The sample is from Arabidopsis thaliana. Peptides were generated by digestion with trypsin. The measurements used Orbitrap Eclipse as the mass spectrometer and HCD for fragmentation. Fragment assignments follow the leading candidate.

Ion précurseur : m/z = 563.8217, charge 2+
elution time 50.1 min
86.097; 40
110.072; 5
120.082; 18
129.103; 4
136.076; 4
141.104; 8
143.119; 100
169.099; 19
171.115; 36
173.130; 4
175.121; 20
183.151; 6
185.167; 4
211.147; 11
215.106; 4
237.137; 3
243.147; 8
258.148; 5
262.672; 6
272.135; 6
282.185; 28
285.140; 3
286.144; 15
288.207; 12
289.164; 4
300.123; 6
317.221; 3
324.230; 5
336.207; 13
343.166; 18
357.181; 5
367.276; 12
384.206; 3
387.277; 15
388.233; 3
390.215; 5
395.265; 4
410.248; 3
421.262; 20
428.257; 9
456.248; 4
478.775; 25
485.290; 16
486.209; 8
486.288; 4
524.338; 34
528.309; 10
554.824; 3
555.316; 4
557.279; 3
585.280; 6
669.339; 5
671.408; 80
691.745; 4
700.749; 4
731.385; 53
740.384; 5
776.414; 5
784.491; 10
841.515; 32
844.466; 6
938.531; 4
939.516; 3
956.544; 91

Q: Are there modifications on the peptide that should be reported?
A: Modifications to report: none.

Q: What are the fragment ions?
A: 175.121: y1 +R | 288.207: y2 +L | 387.277: y3 +V | 524.338: y4 +H | 671.408: y5 +F | 336.207: y5^2 | 784.491: y6 +I | 841.515: y7 +G | 421.262: y7^2 | 956.544: y8 +D | 478.775: y8^2 | 528.309: y9^2 +V | 171.115: b2 +AV | 286.144: b3 +D | 343.166: b4 +G | 456.248: b5 +I | 740.384: b7 +FH | 938.531: y8-H2O | 939.516: y8-NH3 | 143.119: a2 | 258.148: a3 | 428.257: a5 | 554.824: precursor-H2O^2 | 555.316: precursor-NH3^2 | 215.106: int(VD) | 237.137: int(HV) | 285.140: int(FH) | 384.206: int(FHV) | 86.097: L/I immonium | 110.072: H immonium | 120.082: F immonium

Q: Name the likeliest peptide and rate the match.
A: AVDGIFHVLR, 0.99
Further peaks fit a co-eluting peptide: APLIPGMEAVK, charge 2, m/z 563.32; its peaks: 169.099: b2 | 282.185: b3 | 317.221: y3 | 731.385: y7 | 844.466: y8